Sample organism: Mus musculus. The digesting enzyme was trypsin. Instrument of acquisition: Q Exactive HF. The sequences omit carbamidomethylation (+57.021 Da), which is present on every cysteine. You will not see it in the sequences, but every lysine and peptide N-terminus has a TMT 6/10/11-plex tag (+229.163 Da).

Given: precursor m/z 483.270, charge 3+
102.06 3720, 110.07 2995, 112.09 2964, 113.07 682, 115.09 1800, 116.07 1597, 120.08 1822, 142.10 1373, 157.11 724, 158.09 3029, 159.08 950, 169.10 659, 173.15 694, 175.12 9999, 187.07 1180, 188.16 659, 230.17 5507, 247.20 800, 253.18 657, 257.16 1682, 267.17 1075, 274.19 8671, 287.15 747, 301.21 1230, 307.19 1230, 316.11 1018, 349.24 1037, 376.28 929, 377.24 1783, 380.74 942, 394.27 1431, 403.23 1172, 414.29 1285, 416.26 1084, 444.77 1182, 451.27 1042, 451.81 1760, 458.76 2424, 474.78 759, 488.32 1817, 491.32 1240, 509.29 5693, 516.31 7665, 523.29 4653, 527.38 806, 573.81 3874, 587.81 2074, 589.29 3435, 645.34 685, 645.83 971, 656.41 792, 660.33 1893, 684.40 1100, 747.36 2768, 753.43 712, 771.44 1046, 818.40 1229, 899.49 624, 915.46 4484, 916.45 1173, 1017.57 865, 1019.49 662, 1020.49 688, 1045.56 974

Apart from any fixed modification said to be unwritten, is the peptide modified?
No, nothing to report.

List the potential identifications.
FRPASAGEEVR
Confidence in the match: 99%

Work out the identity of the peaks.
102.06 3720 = E immonium, 110.07 2995 = ?, 112.09 2964 = R-NH3 immonium, 113.07 682 = ?, 115.09 1800 = ?, 116.07 1597 = ?, 120.08 1822 = F immonium, 142.10 1373 = ?, 157.11 724 = y1-H2O+, 158.09 3029 = y1-NH3+, 159.08 950 = int AS, 169.10 659 = int PA, 173.15 694 = ?, 175.12 9999 = y1+, 187.07 1180 = int GE, 188.16 659 = ?, 230.17 5507 = tag ion, 247.20 800 = ?, 253.18 657 = ?, 257.16 1682 = y2-NH3+, 267.17 1075 = b2++, 274.19 8671 = y2+, 287.15 747 = ?, 301.21 1230 = ?, 307.19 1230 = b3-NH3++, 316.11 1018 = int GEE, 349.24 1037 = a1+, 376.28 929 = ?, 377.24 1783 = b1+, 380.74 942 = ?, 394.27 1431 = ?, 403.23 1172 = y3+, 414.29 1285 = ?, 416.26 1084 = ?, 444.77 1182 = ?, 451.27 1042 = ?, 451.81 1760 = ?, 458.76 2424 = b7++, 474.78 759 = ?, 488.32 1817 = ?, 491.32 1240 = ?, 509.29 5693 = ?, 516.31 7665 = b2-NH3+, 523.29 4653 = b8++, 527.38 806 = ?, 573.81 3874 = ?, 587.81 2074 = b9++, 589.29 3435 = y5+, 645.34 685 = ?, 645.83 971 = ?, 656.41 792 = ?, 660.33 1893 = y6+, 684.40 1100 = b4-NH3+, 747.36 2768 = y7+, 753.43 712 = ?, 771.44 1046 = b5-NH3+, 818.40 1229 = y8+, 899.49 624 = b7-NH3+, 915.46 4484 = y9+, 916.45 1173 = ?, 1017.57 865 = a8+, 1019.49 662 = ?, 1020.49 688 = ?, 1045.56 974 = b8+

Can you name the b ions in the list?
b1, b2, b7, b8 and b9.

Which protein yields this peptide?
Torsin-1A-interacting protein 1 (Tor1aip1, Q921T2), residues 90 to 100.

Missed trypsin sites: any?
No missed sites.

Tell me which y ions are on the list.
y1, y2, y3, y5, y6, y7, y8 and y9.